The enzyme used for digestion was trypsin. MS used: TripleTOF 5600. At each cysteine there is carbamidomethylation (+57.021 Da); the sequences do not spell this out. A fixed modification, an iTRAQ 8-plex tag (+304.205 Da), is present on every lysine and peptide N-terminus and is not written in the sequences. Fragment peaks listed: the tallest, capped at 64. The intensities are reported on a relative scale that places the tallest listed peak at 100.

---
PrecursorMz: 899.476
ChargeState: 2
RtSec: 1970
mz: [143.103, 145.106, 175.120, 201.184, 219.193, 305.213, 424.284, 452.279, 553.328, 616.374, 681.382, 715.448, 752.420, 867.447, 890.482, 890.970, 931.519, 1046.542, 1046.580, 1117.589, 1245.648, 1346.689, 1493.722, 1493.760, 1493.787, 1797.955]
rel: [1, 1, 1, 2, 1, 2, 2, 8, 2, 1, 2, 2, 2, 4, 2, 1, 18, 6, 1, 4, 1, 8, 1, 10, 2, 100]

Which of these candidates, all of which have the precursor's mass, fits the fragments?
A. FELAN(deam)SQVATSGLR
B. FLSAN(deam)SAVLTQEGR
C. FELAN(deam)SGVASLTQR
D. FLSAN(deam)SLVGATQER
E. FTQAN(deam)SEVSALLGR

FTQAN(deam)SEVSALLGR, option E. Matched b and y ions: 3 for A, 3 for B, 3 for C, 3 for D and 13 for E.

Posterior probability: 99%
Matched peaks: 175.120 y1, 616.374 y6, 715.448 y7, 931.519 y9, 1046.542 y10, 1117.589 y11, 1245.648 y12, 1346.689 y13, 452.279 b1, 553.328 b2, 681.382 b3, 752.420 b4, 867.447 b5, 424.284 a1, 890.482 p-H2O++, 890.970 p-NH3++, 1797.955 p, 305.213 tag ion